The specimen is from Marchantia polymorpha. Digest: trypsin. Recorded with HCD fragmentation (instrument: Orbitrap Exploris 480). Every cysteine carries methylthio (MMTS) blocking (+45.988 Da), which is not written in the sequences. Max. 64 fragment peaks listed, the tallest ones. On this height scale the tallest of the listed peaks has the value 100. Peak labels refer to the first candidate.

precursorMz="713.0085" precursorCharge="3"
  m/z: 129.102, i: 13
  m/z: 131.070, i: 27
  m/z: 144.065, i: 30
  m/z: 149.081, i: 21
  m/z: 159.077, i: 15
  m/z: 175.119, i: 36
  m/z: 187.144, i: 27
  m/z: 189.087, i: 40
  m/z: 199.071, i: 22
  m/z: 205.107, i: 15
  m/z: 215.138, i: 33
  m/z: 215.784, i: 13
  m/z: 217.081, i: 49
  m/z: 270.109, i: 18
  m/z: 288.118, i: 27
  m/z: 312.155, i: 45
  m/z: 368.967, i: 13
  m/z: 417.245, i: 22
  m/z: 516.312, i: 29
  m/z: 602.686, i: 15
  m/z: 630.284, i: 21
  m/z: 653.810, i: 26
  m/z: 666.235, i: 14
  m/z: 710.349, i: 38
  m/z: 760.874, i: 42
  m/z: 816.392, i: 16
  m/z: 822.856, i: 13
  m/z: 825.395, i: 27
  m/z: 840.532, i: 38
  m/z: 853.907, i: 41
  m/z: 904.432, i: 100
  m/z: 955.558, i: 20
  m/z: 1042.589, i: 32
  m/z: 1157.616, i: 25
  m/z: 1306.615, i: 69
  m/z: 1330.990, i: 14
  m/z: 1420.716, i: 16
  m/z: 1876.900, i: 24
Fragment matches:
| m/z | ion |
|---|---|
| 159.077 | TG internal |
| 175.119 | y1 |
| 187.144 | TI-CO internal |
| 189.087 | a2 |
| 199.071 | b2-H2O |
| 215.138 | TI internal |
| 217.081 | b2 |
| 270.109 | TGE-H2O internal |
| 288.118 | TGE internal |
| 312.155 | b3-H2O |
| 417.245 | y3 |
| 516.312 | y4 |
| 653.810 | y11++ |
| 710.349 | y12++ |
| 760.874 | y13++ |
| 816.392 | y14-H2O++ |
| 825.395 | y14++ |
| 840.532 | y7 |
| 853.907 | y15++ |
| 904.432 | y16++ |
| 955.558 | y8 |
| 1042.589 | y9 |
| 1157.616 | y10 |
| 1306.615 | y11 |
Proposed sequence: DTITGETLCDSDKPVVLER
Certainty: 99%
Modified residues: only the fixed ones | Error: -2.0 ppm | Intensity explained: 77% | Bonds covered: 14 of 18 | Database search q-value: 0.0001 | From protein: Elongation factor G, chloroplastic (AXG93_4577s1040, A0A176W5Y1) | Residues: 475-493 | Taxon: Marchantia polymorpha | Residues the ladder does not order: D1-T2, K13-V15, L17-E18